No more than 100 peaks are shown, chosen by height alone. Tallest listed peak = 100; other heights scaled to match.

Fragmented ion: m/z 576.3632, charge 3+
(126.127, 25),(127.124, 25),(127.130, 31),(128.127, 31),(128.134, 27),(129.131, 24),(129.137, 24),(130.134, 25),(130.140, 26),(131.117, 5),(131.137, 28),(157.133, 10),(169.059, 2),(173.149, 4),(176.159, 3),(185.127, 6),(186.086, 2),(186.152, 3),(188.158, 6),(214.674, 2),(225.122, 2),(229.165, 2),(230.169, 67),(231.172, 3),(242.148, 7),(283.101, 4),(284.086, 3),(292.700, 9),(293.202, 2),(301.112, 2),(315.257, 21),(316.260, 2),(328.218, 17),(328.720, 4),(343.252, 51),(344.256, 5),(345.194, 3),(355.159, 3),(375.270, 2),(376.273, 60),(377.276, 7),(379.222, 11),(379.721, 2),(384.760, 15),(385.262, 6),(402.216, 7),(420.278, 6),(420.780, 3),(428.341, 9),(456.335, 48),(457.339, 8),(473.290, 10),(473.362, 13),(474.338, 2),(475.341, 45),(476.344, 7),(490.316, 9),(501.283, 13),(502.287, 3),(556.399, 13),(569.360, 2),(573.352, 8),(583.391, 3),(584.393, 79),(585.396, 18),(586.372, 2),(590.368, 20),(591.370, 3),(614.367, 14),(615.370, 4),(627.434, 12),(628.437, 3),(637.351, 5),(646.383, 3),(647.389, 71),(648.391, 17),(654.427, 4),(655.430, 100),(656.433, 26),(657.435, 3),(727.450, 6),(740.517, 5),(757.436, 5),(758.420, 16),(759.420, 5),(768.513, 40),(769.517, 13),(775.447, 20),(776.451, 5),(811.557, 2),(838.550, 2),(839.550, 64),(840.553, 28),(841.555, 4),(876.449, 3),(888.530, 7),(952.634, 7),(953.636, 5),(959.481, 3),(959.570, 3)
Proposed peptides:
1. (+229.16)-LIQALALQGDVK(+229.16) (99%)
Molecular formula: C73[13C]8H141N17[15N]2O21
Monoisotopic mass: 1726.0759 Da
Explained intensity: 85%
Protein match: Leucine-rich PPR motif-containing protein, mitochondrial (Lrpprc, Q5SGE0)
Observed mass: 1726.068 Da
Order not fixed by the main ion series: none
Peak annotations: reporter ion (126.127) | reporter ion (127.124) | reporter ion (127.130) | reporter ion (128.127) | reporter ion (128.134) | reporter ion (129.131) | reporter ion (129.137) | reporter ion (130.134) | reporter ion (130.140) | reporter ion (131.137) | internal-AL-CO (157.133) | internal-AL (185.127) | internal-QG (186.086) | intact tag (230.169) | intact tag M+1 (231.172) | internal-IQ (242.148) | internal-QGD (301.112) | a(1) (315.257) | a(1) M+1 (316.260) | b(1) (343.252) | b(1) M+1 (344.256) | y(1) (376.273) | y(1) M+1 (377.276) | y(5)-H2O(2+) (379.222) | y(5)-H2O(2+) M+1 (379.721) | a(2) (428.341) | b(2) (456.335) | b(2) M+1 (457.339) | y(2) (475.341) | y(2) M+1 (476.344) | a(3) (556.399) | b(3) (584.393) | b(3) M+1 (585.396) | y(3) (590.368) | y(3) M+1 (591.370) | a(4) (627.434) | a(4) M+1 (628.437) | y(4) (647.389) | y(4) M+1 (648.391) | b(4) (655.430) | b(4) M+1 (656.433) | b(4) M+2 (657.435) | a(5) (740.517) | y(5)-H2O (757.436) | y(5)-NH3 (758.420) | y(5)-NH3 M+1 (759.420) | b(5) (768.513) | b(5) M+1 (769.517) | y(5) (775.447) | y(5) M+1 (776.451) | a(6) (811.557) | b(6) (839.550) | b(6) M+1 (840.553) | b(6) M+2 (841.555) | y(6) (888.530) | b(7) (952.634) | b(7) M+1 (953.636) | y(7) (959.570)

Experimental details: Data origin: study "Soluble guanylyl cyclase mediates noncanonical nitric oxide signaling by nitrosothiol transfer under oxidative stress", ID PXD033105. Organisms in this study: Mus musculus and Rattus norvegicus. Digestion: trypsin. Spectra were acquired on Q Exactive HF.